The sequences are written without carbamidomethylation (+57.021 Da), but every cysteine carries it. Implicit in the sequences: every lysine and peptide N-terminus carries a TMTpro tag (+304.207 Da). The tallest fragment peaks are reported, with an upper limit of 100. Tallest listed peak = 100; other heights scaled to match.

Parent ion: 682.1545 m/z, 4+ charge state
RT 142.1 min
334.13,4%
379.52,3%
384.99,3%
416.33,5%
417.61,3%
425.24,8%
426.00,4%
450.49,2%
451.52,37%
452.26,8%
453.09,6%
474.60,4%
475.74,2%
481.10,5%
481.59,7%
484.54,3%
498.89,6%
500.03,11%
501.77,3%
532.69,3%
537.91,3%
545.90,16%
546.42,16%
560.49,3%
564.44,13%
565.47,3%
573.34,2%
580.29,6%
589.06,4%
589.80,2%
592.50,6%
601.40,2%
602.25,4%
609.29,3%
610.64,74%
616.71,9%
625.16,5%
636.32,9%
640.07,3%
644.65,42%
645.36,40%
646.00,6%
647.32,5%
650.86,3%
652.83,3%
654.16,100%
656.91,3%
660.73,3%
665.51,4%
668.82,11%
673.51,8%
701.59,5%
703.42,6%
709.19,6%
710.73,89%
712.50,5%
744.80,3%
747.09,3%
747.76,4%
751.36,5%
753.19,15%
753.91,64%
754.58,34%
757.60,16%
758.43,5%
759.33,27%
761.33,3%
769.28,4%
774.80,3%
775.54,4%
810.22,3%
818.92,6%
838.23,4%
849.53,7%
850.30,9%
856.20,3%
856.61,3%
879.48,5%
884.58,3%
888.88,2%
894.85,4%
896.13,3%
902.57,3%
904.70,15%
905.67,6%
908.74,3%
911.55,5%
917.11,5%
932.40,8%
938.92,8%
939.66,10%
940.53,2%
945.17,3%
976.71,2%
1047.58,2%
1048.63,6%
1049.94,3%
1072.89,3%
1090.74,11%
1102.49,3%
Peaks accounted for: y5++ (425.24), y1 (451.52), b7++ (545.90), y2-H2O (546.42), y2 (564.44), y2 isotope (565.47), y9++ (610.64), b3 (644.65), y10++ (654.16), y3 (665.51), y11++ or b10++ (710.73), b11++ (753.91), b4 (757.60), b4 isotope (758.43), y5 (849.53), b5 (904.70), b5 isotope (905.67), b15++ (938.92), b7 (1090.74)
Plausible peptides:
1) ILLLFGESELSPTATPSTLK [99%]
PTMs: only the fixed ones
Theoretical neutral mass: 2724.5810 Da
Mass error: +2.9 ppm
Intensity explained: 54%
Backbone bonds with an ion: 10 of 19
Source protein: NFATC2-interacting protein (Nfatc2ip, O09130)
Location: 297-316
Precursor neutral mass: 2724.589 Da
Order not fixed by the main ion series: I1-L3, G6-E7, S8-L10, P12-T15, P16-S17

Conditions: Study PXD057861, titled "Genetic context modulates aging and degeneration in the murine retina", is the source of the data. Sample organism: Mus musculus. Sample details: material: retina; mixed conditions: nine mouse strains at 4, 12 and 18 months, both sexes, plus pooled carrier channel. Protease for the digest: trypsin. Setup: Orbitrap Eclipse, CID. Expect fragment mass errors of up to 0.5 m/z.